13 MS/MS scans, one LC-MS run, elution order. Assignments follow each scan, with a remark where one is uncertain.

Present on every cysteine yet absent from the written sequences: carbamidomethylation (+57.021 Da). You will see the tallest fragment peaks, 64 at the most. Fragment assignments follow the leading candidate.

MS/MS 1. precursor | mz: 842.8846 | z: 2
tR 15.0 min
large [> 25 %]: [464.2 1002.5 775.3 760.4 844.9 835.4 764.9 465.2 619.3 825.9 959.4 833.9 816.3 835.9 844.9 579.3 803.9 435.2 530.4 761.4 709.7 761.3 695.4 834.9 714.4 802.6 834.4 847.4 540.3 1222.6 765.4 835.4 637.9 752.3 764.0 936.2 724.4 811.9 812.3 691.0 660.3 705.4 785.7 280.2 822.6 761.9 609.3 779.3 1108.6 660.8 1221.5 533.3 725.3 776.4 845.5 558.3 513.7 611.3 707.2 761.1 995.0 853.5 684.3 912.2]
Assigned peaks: 280.2 y2 +NF | 464.2 y4 +PS | 579.3 y5 +D | 779.3 y7 +EA | 1221.5 b12 | 833.9 parent-H2O^2
Matches:
1. TSATTTTNKEADPSNF: 90%

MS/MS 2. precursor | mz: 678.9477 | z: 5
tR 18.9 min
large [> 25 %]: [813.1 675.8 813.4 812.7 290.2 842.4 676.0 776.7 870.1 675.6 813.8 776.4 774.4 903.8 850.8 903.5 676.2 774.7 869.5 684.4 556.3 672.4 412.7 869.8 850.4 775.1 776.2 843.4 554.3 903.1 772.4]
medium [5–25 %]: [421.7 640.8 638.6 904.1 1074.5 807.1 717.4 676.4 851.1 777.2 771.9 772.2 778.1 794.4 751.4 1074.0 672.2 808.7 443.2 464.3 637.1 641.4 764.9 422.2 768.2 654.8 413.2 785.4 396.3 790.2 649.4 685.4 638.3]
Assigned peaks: 290.2 y3 +PSS | 774.4 y8 | 903.5 y9 +E | 774.7 y22^3 | 813.1 y23^3 +D | 850.8 y24^3 +L | 869.8 y25^3 +G | 443.2 b4 | 556.3 b5 +I | 684.4 b6 +Q | 785.4 b7 +T | 842.4 b8 +G | 421.7 b8^2 | 675.8 parent-H2O^5 | 685.4 b6 M+1 | 843.4 b8 M+1
Matches:
1. CGPKIQTGLDATHAERAIPVSREEKPTSAPSS: 90%

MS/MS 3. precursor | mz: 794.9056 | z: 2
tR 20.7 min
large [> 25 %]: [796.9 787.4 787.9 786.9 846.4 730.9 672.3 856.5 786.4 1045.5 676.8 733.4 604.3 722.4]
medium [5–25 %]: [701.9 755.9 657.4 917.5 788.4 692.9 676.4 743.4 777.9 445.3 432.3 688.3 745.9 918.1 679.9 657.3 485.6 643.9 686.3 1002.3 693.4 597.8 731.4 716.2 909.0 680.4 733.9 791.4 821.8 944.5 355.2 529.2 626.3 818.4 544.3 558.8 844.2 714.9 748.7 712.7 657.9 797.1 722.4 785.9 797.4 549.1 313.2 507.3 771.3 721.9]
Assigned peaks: 432.3 y3 +RAW | 604.3 y5 +TA | 733.4 y6 +E | 846.4 y7 +I | 917.5 y8 +A | 1045.5 y9 +Q | 558.8 y10^2 +A | 680.4 y12^2 +NE | 730.9 y13^2 +T | 544.3 b5 | 672.3 b6 +Q | 743.4 b7 +A | 856.5 b8 +I | 445.3 a4 | 785.9 parent-H2O^2
Matches:
1. KTNEAQAIETARAW: 99%

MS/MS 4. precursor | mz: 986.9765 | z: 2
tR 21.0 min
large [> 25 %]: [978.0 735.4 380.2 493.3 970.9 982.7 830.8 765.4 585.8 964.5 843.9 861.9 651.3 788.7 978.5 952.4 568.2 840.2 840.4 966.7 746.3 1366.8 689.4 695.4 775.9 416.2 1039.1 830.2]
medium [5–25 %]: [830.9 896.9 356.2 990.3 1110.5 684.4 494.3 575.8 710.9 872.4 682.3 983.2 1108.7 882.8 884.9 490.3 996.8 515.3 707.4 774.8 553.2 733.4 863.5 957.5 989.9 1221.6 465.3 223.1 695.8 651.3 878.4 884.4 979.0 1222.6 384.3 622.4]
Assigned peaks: 651.3 y6 | 1110.5 y10 | 684.4 y12^2 +EK | 861.9 y15^2 +EII | 380.2 b3 +SYE | 493.3 b4 +I | 735.4 b6 +IE | 863.5 b7 +K | 964.5 b8 +T | 1221.6 b10 +TR | 223.1 a2 | 465.3 a4 | 707.4 a6 | 978.0 parent-H2O^2 | 1222.6 b10 M+1
Matches:
1. SYEIIEKTTRTPEEGGY: 99%

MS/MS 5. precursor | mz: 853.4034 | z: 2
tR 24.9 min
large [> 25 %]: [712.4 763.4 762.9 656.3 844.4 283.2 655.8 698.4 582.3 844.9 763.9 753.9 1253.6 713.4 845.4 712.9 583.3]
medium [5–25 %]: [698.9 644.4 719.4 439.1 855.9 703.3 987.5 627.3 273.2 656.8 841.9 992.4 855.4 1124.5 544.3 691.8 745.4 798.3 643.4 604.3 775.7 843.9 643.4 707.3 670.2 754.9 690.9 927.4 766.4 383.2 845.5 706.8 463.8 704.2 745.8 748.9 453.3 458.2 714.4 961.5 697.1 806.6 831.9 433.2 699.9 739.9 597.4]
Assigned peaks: 283.2 y2 +TY | 453.3 y4 +GL | 582.3 y5 +E | 604.3 b6 | 703.3 b7 +V | 1124.5 b11 | 1253.6 b12 +E | 655.8 b13^2 +G | 712.4 b14^2 +L | 762.9 b15^2 +T | 273.2 a3 | 844.4 parent-H2O^2 | 583.3 y5 M+1
Matches:
1. NVSSDTVQHGVEGLTY: 90%

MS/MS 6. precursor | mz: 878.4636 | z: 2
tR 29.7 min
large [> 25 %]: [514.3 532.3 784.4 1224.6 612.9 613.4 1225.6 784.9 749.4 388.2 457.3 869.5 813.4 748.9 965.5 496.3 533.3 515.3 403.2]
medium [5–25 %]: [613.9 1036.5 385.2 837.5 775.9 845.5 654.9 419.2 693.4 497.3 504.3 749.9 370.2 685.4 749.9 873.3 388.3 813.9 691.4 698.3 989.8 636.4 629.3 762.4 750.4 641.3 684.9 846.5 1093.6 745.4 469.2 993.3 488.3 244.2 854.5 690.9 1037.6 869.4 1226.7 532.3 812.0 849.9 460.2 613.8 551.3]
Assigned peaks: 388.2 y4 | 691.4 y7 +FGV | 845.5 y9 +PG | 1224.6 y13 | 612.9 y13^2 | 403.2 b4 | 532.3 b5 +E | 629.3 b6 +P | 854.5 b8 +PK | 684.9 b14^2 | 748.9 b15^2 +Q | 370.2 y4-H2O | 469.2 y5-H2O | 385.2 b4-H2O | 514.3 b5-H2O | 837.5 b8-NH3 | 504.3 a5 | 784.4 y16^2 or b16^2 | 869.5 parent-H2O^2 | 515.3 b5-H2O M+1 | 846.5 y9 M+1 | 1225.6 y13 M+1
Matches:
1. TSLTEPPKGPGFGVQAGL: 99%

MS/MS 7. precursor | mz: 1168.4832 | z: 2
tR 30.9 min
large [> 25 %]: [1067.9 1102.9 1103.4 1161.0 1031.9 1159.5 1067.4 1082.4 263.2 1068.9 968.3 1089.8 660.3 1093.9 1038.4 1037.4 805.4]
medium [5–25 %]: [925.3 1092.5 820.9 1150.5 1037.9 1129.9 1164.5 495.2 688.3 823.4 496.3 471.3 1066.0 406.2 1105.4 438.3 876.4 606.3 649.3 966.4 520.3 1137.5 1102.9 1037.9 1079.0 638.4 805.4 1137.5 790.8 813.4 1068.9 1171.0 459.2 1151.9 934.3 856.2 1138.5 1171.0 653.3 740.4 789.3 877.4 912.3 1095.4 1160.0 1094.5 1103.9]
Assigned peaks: 520.3 y5 | 649.3 y6 +E | 805.4 y7 +R | 876.4 y8 +A | 1092.5 y10 +SE | 1037.4 y19^2 | 263.2 b2 +YV | 653.3 b6 | 968.3 b9 +EEG | 1031.9 b18^2 | 1067.9 b19^2 +A | 1102.9 b20^2 +A | 1159.5 parent-H2O^2
Matches:
1. YVGEGM[Oxidation]EEGEFSEAREDMAAL: 99%

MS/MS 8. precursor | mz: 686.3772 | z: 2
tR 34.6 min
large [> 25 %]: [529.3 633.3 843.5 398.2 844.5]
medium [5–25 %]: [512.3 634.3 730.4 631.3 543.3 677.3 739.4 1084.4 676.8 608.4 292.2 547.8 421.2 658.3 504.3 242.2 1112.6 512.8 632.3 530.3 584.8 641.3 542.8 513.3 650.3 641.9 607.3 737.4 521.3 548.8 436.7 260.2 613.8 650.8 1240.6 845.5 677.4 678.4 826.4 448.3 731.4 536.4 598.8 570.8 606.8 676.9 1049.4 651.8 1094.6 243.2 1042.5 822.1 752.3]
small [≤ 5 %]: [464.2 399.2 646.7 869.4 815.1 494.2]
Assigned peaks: 260.2 y2 +QL | 529.3 y5 +PTA | 739.4 y7 +PI | 504.3 b4 | 633.3 b5 +E | 730.4 b6 +P | 843.5 b7 +I | 1112.6 b10 +PTA | 242.2 y2-H2O | 512.3 y5-NH3 | 826.4 b7-NH3 | 1094.6 b10-H2O | 677.3 parent-H2O^2 | 530.3 y5 M+1 | 634.3 b5 M+1 | 731.4 b6 M+1 | 844.5 b7 M+1
Matches:
1. LVYQEPIPTAQL: 99%

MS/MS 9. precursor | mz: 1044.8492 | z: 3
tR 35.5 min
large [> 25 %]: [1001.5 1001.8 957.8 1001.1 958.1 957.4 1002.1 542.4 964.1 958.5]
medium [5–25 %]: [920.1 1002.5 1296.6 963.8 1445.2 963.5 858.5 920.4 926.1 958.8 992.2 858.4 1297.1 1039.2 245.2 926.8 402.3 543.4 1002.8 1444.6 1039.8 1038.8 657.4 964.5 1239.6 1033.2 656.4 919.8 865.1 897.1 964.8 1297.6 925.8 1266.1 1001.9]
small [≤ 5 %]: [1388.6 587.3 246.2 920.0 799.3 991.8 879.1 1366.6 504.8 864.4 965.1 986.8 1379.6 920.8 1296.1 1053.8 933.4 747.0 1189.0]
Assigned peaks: 245.2 y2 +IL | 542.4 y5 +PSL | 656.4 y6 +N | 858.5 y8 +TT | 1366.6 y25^2 | 587.3 b6 | 1296.6 b24^2 | 926.1 b26^3 +PS | 1445.2 b27^2 +L | 963.8 b27^3 | 1001.5 b28^3 +I | 1039.2 parent-H2O^3 | 543.4 y5 M+1
Matches:
1. TTVVADTGDFHAIDEYKPQDATTNPSLIL: 90%

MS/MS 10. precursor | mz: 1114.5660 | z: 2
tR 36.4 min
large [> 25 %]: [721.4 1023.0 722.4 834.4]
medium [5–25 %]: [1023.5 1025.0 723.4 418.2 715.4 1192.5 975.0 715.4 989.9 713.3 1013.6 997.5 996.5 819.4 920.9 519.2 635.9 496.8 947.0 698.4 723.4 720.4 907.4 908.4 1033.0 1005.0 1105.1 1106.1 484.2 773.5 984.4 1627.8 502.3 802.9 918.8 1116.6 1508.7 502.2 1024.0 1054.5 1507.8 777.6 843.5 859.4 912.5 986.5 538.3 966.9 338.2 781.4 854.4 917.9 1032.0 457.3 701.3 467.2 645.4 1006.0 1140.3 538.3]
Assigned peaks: 338.2 y3 +TAF | 721.4 y7 | 834.4 y8 +I | 519.2 b5 | 713.3 b7 +PP | 907.4 b9 +PP | 1507.8 b15 | 1013.6 y10-NH3 | 502.3 b5-NH3 | 986.5 b10-H2O | 722.4 y7 M+1 | 1508.7 b15 M+1
Matches:
1. YNPSGPPPPPPPPVIPSAQTAF: 90%

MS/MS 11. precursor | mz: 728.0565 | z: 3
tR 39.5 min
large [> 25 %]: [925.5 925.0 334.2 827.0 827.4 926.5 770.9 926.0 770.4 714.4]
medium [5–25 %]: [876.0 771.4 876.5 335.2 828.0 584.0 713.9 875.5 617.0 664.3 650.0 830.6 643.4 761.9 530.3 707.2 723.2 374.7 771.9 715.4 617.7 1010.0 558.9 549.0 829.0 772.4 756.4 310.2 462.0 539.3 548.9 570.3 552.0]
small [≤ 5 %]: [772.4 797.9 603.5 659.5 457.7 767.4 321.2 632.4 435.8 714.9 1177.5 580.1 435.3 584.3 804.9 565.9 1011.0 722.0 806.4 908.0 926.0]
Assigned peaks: 334.2 y3 +PAF | 530.3 y5 +PV | 643.4 y6 +L | 1010.0 y19^2 | 570.3 b4 | 664.3 b12^2 | 713.9 b13^2 +V | 770.4 b14^2 +I | 827.0 b15^2 +L | 875.5 b16^2 +P | 584.0 b16^3 | 925.5 b17^2 +V | 617.0 b17^3
Matches:
1. YRHIADLAGNSEVILPVPAF: 98%

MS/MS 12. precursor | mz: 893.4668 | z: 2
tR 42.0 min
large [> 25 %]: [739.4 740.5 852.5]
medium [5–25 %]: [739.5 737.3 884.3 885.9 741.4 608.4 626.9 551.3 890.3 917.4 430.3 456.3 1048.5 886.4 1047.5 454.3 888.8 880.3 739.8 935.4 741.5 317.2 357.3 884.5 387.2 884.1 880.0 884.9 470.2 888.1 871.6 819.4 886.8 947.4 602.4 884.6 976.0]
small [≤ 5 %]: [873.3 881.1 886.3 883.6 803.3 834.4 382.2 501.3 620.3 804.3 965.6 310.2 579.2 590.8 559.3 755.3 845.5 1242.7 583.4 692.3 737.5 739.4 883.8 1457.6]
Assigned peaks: 317.2 y3 +GKL | 430.3 y4 +I | 739.4 y7 +PPD | 852.5 y8 +L | 965.6 y9 +I | 692.3 b6 | 1047.5 b9 +EIL | 803.3 b7-H2O | 917.4 b8-NH3 | 884.3 parent-H2O^2
Matches:
1. LSDNDFEILPPDIGKL: 90%

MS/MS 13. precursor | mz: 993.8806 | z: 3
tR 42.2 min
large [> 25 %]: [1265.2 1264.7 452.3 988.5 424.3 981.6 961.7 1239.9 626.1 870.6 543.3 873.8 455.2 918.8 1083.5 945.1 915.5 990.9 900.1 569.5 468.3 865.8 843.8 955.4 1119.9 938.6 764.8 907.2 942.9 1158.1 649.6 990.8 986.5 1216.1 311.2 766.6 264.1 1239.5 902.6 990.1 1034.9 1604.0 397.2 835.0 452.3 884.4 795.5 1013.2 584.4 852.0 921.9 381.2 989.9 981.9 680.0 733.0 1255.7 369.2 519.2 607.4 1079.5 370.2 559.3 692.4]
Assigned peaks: 938.6 y9 | 1216.1 y25^2 | 1265.2 y26^2 +P | 452.3 b4 | 795.5 b17^2 | 852.0 b18^2 +I | 311.2 a3
Matches:
1. [Gln->pyro-Glu]-QNIIPASTGAAKAVGKVIPELNGKLTGMAF: 60%
2. none of these: 40%

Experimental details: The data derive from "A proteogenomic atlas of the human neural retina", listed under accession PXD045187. Taxonomy: Homo sapiens. Experimental condition: material: neural retina; clinical group: healthy (no visual impairment). Digest: chymotrypsin. What were the spectra measured on? timsTOF Pro 2. The fragment scans are low resolution (about ±0.5 m/z).